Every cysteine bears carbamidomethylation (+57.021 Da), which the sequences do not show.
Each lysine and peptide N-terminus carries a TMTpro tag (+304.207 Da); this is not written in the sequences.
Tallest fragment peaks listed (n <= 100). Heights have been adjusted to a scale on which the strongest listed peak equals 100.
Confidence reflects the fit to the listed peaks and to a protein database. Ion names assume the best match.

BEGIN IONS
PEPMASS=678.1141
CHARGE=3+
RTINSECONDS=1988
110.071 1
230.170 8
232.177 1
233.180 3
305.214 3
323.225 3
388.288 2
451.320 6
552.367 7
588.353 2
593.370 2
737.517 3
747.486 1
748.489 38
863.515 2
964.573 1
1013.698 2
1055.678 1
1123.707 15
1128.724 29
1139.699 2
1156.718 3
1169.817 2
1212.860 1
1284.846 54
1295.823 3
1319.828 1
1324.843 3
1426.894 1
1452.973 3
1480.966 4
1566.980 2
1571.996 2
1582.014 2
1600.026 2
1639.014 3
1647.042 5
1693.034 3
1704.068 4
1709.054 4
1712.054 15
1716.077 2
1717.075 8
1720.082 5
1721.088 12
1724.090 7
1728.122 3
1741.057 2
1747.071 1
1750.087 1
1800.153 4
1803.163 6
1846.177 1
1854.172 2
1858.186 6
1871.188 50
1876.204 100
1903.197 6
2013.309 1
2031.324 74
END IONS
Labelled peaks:
y1+ +K: 451.32
y2+ +T: 552.37
y4+ +PV: 748.49
y5+ +D: 863.52
y6+ +K: 1295.82
b1+ +K: 737.52
b2+ +K: 1169.82
b3+ +D: 1284.85
b5+ +PV: 1480.97
b6+ +T: 1582.01
a5+: 1452.97
tag ion: 305.21
Sequence: KKDPVTK
Probability: 0.99
Elemental formula: C68[13C]28H166N14[15N]8O23 | Precursor mass error: +0.3 ppm | Bond coverage: 5 of 6 | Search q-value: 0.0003 | Protein match: Oxysterol-binding protein (Osbp, D4A9D8) | Position in protein: 773-779 | Taxon: Rattus norvegicus

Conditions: This one is from Rattus norvegicus. Sample details: material: hippocampus; time: young adult (8 weeks old at start); tmt mix: ethanol gavage and water gavage rats; fraction: 20. Proteins were cut into peptides with trypsin. MS instrument: Q Exactive HF.